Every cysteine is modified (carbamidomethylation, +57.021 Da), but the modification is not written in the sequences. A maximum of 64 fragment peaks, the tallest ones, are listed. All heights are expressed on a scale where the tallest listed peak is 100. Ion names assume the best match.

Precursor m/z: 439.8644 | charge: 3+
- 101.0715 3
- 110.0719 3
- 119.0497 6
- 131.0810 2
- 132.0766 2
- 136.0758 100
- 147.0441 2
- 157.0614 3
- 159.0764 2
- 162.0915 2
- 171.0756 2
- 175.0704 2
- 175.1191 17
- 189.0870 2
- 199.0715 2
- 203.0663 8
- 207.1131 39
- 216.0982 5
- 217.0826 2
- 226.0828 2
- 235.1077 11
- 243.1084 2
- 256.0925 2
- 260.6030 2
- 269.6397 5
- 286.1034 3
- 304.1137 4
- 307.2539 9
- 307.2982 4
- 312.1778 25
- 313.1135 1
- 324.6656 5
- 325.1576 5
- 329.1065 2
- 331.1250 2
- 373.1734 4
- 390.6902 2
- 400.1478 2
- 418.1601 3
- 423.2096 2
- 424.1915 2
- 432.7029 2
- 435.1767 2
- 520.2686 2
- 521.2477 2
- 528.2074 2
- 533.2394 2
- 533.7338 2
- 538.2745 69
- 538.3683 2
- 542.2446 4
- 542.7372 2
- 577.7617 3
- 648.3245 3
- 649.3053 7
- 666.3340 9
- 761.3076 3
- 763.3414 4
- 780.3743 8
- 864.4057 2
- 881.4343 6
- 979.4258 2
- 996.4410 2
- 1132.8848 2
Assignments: immonium Q = 101.0715, immonium H = 110.0719, internal AS-CO = 131.0810, immonium Y = 136.0758, internal AS = 159.0764, internal SD-CO = 175.0704, y1 = 175.1191, internal DT-CO = 189.0870, internal DT-H2O = 199.0715, internal SD = 203.0663, a2 = 207.1131, internal TN = 216.0982, internal DT = 217.0826, b2 = 235.1077, internal NQ = 243.1084, y4²⁺ = 269.6397, internal SDT-H2O = 286.1034, internal SDT = 304.1137, y2 = 312.1778, internal DTN-H2O = 313.1135, y5-H2O²⁺ = 324.6656, y5-NH3²⁺ = 325.1576, internal DTN = 331.1250, y6²⁺ = 390.6902, internal SDTN = 418.1601, y3-H2O = 423.2096, y3-NH3 = 424.1915, y7-NH3²⁺ = 432.7029, y4-H2O = 520.2686, y4-NH3 = 521.2477, y9-H2O²⁺ = 533.2394, y9-NH3²⁺ = 533.7338, y4 = 538.2745, y9²⁺ = 542.2446, y10²⁺ = 577.7617, y5-H2O = 648.3245, y5-NH3 = 649.3053, y5 = 666.3340, y6-NH3 = 763.3414, y6 = 780.3743, y7-NH3 = 864.4057, y8-NH3 = 979.4258, y8 = 996.4410
Sequences that fit:
* YASDTNQPEHR (99%)
PTMs: none
Calculated monoisotopic mass: 1316.5745 Da
Matched intensity: 86%
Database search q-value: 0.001
Measured neutral mass: 1316.571 Da
Order taken from the database: D4-T5, P8-E9

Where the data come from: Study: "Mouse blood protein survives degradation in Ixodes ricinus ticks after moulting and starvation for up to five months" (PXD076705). Organism of origin: Ixodes ricinus. The sample: material: whole tick protein extract (pooled ticks). Proteins were digested with trypsin. Instrument: Q Exactive HF; fragmentation: HCD.